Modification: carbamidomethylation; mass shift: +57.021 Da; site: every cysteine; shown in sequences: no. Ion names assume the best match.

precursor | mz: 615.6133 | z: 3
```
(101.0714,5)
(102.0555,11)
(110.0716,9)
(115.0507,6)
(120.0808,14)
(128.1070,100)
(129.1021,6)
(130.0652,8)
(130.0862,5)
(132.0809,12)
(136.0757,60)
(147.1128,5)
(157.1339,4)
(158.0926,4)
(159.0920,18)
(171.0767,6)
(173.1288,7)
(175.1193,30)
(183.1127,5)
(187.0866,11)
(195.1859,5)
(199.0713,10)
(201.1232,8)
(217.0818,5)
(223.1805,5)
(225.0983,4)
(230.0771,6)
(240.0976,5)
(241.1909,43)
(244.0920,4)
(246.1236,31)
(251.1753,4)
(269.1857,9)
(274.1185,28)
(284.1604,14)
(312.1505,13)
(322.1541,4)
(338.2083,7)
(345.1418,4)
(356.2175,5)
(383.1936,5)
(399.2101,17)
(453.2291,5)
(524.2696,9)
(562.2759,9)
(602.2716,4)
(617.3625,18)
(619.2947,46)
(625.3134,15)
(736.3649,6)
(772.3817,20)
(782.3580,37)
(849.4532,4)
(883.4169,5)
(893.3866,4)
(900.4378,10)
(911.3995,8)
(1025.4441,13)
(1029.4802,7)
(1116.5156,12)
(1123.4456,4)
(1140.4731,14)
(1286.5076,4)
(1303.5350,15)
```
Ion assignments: Imm-E 102.0555, Imm-H 110.0716, a1 128.1070, Imm-Y 136.0757, y1-NH3 158.0926, Imm-W 159.0920, internal IS-CO 173.1288, y1 175.1193, internal IS-H2O 183.1127, internal IS 201.1232, internal SH 225.0983, internal DN 230.0771, a2 241.1909, internal NE 244.0920, internal SW-CO 246.1236, b2-H2O 251.1753, b2 269.1857, internal SW 274.1185, b3-H2O 338.2083, b3 356.2175, y3 399.2101, y4 562.2759, y5-NH3 602.2716, y5 619.2947, y6 782.3580, y7-H2O 893.3866, y7 911.3995, y8 1025.4441, y9-NH3 1123.4456, y9 1140.4731, y10-NH3 1286.5076, y10 1303.5350
Potential peptides:
#1 (+42.01)-LISWYDNEYGYSHR [99%]
Mass error: +0.8 ppm; Matched intensity: 68%; Cleavages seen: 11 of 13; Protein: Glyceraldehyde-3-phosphate dehydrogenase, testis-specific (GAPDHS, O14556); Residues: 382-395; Species: Homo sapiens; Measured neutral mass: 1843.818 Da; Order not fixed by the main ion series: L1-I2, S12-H13

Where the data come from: Origin (species): Homo sapiens. Experimental condition: material: ejaculated spermatozoa. Digestion: trypsin. The data were collected using HCD fragmentation.